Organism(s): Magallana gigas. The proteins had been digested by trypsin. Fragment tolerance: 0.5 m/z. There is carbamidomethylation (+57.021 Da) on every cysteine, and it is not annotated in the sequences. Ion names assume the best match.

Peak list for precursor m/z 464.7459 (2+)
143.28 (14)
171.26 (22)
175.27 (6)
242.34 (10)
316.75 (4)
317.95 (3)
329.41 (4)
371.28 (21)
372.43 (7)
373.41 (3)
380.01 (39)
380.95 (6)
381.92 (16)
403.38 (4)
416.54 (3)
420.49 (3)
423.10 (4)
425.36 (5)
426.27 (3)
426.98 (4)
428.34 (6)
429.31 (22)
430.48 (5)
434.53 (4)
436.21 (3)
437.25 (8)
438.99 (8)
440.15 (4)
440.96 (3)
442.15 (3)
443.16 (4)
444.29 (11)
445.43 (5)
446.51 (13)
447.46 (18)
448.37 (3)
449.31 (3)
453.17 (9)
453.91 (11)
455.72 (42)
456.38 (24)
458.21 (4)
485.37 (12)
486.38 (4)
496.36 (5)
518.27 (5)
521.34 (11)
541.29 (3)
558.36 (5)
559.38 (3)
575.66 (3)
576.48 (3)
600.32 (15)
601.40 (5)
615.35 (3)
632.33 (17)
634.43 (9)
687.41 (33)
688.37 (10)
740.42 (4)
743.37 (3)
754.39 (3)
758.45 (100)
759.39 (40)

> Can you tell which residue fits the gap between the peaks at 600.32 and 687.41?
The step is 87.09; serine (S) has residue mass 87.03 and matches it.

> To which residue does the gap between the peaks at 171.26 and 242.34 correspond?
Spacing 71.08 -> alanine (A), residue mass 71.04.

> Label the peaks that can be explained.
175.27 is y_1 +R | 371.28 is y_3 +PV | 485.37 is y_4 +N | 600.32 is y_5 +D | 687.41 is y_6 +S | 758.45 is y_7 +A | 380.01 is y_7^2+ | 429.31 is y_8^2+ +V | 171.26 is b_2 +AV | 242.34 is b_3 +A | 444.29 is b_5 +SD | 558.36 is b_6 +N | 754.39 is b_8 +PV | 740.42 is y_7-H2O | 541.29 is b_6-NH3 | 143.28 is a_2 | 455.72 is prec-H2O^2+ | 372.43 is y_3 isotope | 486.38 is y_4 isotope | 601.40 is y_5 isotope | 688.37 is y_6 isotope | 759.39 is y_7 isotope

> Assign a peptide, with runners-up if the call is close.
- AVASDNPVR: near certain

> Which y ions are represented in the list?
y1, y3, y4, y5, y6, y7 and y8.

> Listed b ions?
b2, b3, b5, b6 and b8.

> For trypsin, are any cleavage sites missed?
There are none.

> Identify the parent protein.
Protocadherin Fat 4 (CGI_10011029, K1QB61), residues 6272 to 6280 (not unique: other genes encoding it, 1).